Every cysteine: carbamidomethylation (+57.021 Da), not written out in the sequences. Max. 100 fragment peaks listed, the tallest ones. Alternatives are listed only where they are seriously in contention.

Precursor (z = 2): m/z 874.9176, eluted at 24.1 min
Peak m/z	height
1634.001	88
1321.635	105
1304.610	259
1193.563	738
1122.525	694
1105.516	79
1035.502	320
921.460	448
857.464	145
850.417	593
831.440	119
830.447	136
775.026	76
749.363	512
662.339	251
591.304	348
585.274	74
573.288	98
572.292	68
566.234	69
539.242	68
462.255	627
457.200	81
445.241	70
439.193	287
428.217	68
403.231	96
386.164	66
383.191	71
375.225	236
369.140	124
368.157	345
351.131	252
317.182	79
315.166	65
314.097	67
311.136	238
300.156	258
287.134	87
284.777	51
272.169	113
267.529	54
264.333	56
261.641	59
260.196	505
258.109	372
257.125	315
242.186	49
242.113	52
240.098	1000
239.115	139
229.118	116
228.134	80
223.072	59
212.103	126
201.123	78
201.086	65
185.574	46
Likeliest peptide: AVEQQASNATSAESDLK [99%]
Chemical formula: C70H117N21O31; Bonds covered: 13 of 16; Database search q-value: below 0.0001; Source protein: Uncharacterized protein (LMXM_19_0810, E9AS33); Species: Leishmania mexicana; Neutral mass: 1747.821 Da
Fragment matches: {"240.10": "internal EQ-H2O", "1193.56": "y(12)", "1122.53": "y(11)", "462.26": "y(4)", "850.42": "y(8)", "749.36": "y(7)", "260.20": "y(2)", "921.46": "y(9)", "258.11": "internal EQ", "591.30": "y(5)", "1035.50": "y(10)", "257.13": "internal QQ", "1304.61": "y(13)-NH3", "300.16": "b(3)", "662.34": "y(6)", "375.23": "y(3)", "229.12": "internal VE", "1321.64": "y(13)", "573.29": "y(5)-H2O", "287.13": "internal QAS", "1105.52": "y(11)-NH3", "201.12": "internal VE-CO", "428.22": "b(4)", "539.24": "b(5)-NH3", "201.09": "internal AE", "242.19": "y(2)-H2O"}

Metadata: Sample source (organism): Leishmania mexicana MHOM/GT/2001/U1103. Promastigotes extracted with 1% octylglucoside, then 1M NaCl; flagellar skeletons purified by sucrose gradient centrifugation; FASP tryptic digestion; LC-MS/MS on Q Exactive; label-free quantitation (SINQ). Recorded for this sample: strain: MHOM/GT/2001/U1103 Cas9 T7; material: flagellar skeletons (axonemes) of promastigotes; genotype: parental (Cas9 T7); extract: detergent- and salt-insoluble flagellar skeleton fraction. Enzyme used for proteolysis: trypsin. Instrument: Q Exactive (fragmentation by HCD).